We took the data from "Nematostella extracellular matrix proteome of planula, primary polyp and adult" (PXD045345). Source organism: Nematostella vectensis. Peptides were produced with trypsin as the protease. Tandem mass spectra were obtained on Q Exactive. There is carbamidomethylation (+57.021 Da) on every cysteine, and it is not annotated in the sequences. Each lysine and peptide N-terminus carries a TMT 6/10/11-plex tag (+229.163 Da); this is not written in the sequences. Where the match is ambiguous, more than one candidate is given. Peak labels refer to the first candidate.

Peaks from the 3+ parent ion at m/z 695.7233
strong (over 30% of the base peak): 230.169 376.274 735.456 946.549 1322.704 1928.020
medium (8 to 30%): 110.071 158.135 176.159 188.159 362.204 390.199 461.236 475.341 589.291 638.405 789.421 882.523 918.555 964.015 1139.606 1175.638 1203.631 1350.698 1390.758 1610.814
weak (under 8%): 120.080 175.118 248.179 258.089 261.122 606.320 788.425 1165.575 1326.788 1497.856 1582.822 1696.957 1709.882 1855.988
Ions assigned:
230.169 → cleaved tag
735.456 → y_4
946.549 → b_4
1322.704 → a_7
376.274 → y_1
1139.606 → y_7
918.555 → a_4
1203.631 → b_6
1350.698 → b_7
475.341 → y_2
390.199 → b_1
1175.638 → a_6
589.291 → b_3
638.405 → y_3
1610.814 → b_9
362.204 → a_1
461.236 → b_2
882.523 → y_5
258.089 → internal PC
1582.822 → a_9
120.080 → immonium F
1709.882 → b_10
261.122 → internal PY
Call: CAQKPCFPYVK (99%)
Elemental formula: C87[13C]12H156N19[15N]3O22S2; Theoretical neutral mass: 2084.1520 Da; Backbone bonds with an ion: 9 of 10; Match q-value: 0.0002; Species: Nematostella vectensis